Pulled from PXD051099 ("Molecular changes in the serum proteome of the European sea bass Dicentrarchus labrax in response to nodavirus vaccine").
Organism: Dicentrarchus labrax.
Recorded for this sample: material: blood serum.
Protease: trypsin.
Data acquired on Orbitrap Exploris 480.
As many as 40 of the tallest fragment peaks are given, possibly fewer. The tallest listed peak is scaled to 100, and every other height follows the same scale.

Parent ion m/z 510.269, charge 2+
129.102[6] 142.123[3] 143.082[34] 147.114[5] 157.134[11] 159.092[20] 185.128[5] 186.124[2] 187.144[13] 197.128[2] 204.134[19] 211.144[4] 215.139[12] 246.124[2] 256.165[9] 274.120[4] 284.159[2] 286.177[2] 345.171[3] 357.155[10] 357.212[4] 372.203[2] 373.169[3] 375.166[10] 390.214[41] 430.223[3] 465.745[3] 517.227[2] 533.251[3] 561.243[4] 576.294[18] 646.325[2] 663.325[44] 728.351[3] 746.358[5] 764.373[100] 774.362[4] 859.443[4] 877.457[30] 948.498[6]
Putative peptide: AAITSWWGK
Match probability: 99%
Bonds covered: 8 of 8; Source protein: Ba1 globin, like (hbba1, A0A8C4DPK7)
Identified fragments:
129.102[6](y1-H2O) 142.123[3](?) 143.082[34](b2) 147.114[5](y1) 157.134[11](internal AI-CO) 159.092[20](immonium W) 185.128[5](internal AI) 186.124[2](y2-H2O) 187.144[13](internal IT-CO) 197.128[2](internal IT-H2O) 204.134[19](y2) 211.144[4](?) 215.139[12](internal IT) 246.124[2](internal SW-CO) 256.165[9](b3) 274.120[4](internal SW) 284.159[2](?) 286.177[2](internal AIT) 345.171[3](internal WW-CO) 357.155[10](internal TSW-H2O) 357.212[4](b4) 372.203[2](y3-H2O) 373.169[3](internal WW) 375.166[10](internal TSW) 390.214[41](y3) 430.223[3](y7-H2O++) 465.745[3](y8-H2O++) 517.227[2](?) 533.251[3](?) 561.243[4](internal TSWW) 576.294[18](y4) 646.325[2](?) 663.325[44](y5) 728.351[3](?) 746.358[5](y6-H2O) 764.373[100](y6) 774.362[4](?) 859.443[4](y7-H2O) 877.457[30](y7) 948.498[6](y8)